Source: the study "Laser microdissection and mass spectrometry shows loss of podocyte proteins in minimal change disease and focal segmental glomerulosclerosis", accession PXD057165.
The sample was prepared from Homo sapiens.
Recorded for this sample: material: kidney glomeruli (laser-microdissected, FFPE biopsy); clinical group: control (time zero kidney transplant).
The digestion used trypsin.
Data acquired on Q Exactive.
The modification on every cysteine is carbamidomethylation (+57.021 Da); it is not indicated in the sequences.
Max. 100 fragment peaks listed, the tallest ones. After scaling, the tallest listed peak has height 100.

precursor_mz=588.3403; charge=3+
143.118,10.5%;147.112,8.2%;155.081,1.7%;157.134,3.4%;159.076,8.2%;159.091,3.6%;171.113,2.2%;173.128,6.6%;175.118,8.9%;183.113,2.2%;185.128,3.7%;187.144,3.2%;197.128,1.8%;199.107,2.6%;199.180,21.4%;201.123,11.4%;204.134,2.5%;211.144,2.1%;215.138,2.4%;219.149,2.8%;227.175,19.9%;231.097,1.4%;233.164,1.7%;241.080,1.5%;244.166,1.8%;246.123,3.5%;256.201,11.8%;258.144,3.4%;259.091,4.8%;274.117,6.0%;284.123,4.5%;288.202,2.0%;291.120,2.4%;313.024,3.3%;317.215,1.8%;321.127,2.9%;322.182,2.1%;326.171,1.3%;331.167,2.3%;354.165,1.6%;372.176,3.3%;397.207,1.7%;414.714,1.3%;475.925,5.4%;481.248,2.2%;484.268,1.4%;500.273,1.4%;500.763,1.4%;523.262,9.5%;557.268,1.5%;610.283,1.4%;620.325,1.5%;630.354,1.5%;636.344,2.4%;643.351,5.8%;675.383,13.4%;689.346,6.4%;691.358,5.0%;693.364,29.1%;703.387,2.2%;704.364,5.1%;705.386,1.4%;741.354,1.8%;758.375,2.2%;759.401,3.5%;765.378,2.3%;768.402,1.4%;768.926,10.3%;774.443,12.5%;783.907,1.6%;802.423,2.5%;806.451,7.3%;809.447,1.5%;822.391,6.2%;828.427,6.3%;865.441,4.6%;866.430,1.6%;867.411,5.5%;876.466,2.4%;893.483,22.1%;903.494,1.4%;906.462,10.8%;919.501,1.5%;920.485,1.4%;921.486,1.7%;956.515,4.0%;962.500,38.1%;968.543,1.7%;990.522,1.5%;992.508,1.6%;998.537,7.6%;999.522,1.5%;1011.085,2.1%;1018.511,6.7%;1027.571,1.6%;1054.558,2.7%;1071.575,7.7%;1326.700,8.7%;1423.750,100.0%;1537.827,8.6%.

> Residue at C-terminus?
The residue is lysine (K).

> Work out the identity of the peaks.
147.11 (y(1)), 199.18 (a(2)), 227.18 (b(2)), 258.14 (internal AVS), 284.12 (internal PGE), 397.21 (internal LPGE), 414.71 (y(8)(2+)), 620.33 (y(6)), 691.36 (y(7)), 703.39 (y(14)-H2O(2+)), 768.93 (y(15)(2+)), 828.43 (y(8)), 956.52 (y(9)), 1027.57 (y(10)), 1326.70 (y(13)), 1423.75 (y(14))

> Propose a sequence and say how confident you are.
LLLPGELAKHAVSEGTK
Chance of being right: 0.99
Could also be: -

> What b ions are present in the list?
b2.

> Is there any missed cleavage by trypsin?
Yes, 1; the enzyme did not cut after K9.